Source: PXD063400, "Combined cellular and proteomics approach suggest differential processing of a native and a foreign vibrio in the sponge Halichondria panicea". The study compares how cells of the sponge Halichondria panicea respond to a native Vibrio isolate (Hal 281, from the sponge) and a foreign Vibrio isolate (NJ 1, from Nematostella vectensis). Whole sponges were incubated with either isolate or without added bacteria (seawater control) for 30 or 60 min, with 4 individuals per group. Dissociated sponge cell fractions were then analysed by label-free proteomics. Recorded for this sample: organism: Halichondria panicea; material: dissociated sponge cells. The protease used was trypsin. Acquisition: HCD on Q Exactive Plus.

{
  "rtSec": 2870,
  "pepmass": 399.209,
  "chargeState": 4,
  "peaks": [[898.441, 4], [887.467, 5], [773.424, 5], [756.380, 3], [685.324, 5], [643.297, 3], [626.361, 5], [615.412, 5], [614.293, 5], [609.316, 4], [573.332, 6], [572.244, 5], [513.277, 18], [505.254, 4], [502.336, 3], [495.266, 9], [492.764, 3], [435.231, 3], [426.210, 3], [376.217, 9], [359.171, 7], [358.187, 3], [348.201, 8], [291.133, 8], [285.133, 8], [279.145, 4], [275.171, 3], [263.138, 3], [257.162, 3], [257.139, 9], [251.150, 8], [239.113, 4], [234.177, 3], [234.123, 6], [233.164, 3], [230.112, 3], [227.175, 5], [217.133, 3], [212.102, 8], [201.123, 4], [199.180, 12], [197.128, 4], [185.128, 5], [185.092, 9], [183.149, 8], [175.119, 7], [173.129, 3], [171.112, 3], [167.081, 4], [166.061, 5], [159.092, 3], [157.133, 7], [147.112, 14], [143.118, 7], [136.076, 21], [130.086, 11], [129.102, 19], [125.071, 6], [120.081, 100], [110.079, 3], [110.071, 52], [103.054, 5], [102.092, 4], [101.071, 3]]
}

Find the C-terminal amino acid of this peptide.
The residue is lysine (K).

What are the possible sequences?
DPIHFPNFIHTQK, 99%

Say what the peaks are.
| m/z | ion |
|---|---|
| 101.071 | immonium Q |
| 110.071 | immonium H |
| 120.081 | immonium F |
| 129.102 | y1-H2O |
| 130.086 | y1-NH3 |
| 147.112 | y1 |
| 185.092 | a2 |
| 212.102 | internal PN |
| 230.112 | internal TQ |
| 239.113 | internal HT |
| 251.150 | internal IH |
| 257.139 | y4 2+ |
| 275.171 | y2 |
| 285.133 | internal HF |
| 348.201 | internal PIH |
| 359.171 | internal FPN |
| 376.217 | y3 |
| 435.231 | y7-H2O 2+ |
| 492.764 | y8 2+ |
| 495.266 | y4-H2O |
| 513.277 | y4 |
| 609.316 | internal PNFIH |
| 626.361 | y5 |
| 773.424 | y6 |
| 887.467 | y7 |